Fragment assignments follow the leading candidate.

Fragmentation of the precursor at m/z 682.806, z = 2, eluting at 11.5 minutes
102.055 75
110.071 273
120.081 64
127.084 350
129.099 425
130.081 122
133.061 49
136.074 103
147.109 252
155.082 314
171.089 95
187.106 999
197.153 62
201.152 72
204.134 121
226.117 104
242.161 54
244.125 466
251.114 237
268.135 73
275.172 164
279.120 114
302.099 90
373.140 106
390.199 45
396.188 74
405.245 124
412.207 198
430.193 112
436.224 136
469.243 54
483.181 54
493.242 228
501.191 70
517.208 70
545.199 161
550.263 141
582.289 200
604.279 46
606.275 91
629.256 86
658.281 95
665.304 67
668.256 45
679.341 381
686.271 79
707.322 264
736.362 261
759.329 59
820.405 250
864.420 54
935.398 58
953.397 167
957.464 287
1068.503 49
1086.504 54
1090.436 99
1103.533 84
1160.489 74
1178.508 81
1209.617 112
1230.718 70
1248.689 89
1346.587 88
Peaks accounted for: 204.134 (y_2 +GK) | 275.172 (y_3 +A) | 390.199 (y_4 +D) | 606.275 (y_6 +SE) | 707.322 (y_7 +T) | 820.405 (y_8 +L) | 957.464 (y_9 +H) | 1086.504 (y_10 +E) | 545.199 (b_4) | 658.281 (b_5 +L) | 759.329 (b_6 +T) | 1090.436 (b_9 +SED) | 187.106 (y_2-NH3) | 1068.503 (y_10-H2O) | 517.208 (a_4) | 102.055 (imm E) | 110.071 (imm H) | 136.074 (imm Y)
Peptide call: DYEHLTSEDAGK (prob. 90%)
Theoretical neutral mass: 1363.5892 Da
Explained intensity: 34%
Bonds covered: 8 of 11
Observed mass: 1363.597 Da
Specificity: one end was not made by the enzyme
Stretches of unproven order: D1-Y2, S7-E8, G11-K12

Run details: Protein cleavage by trypsin.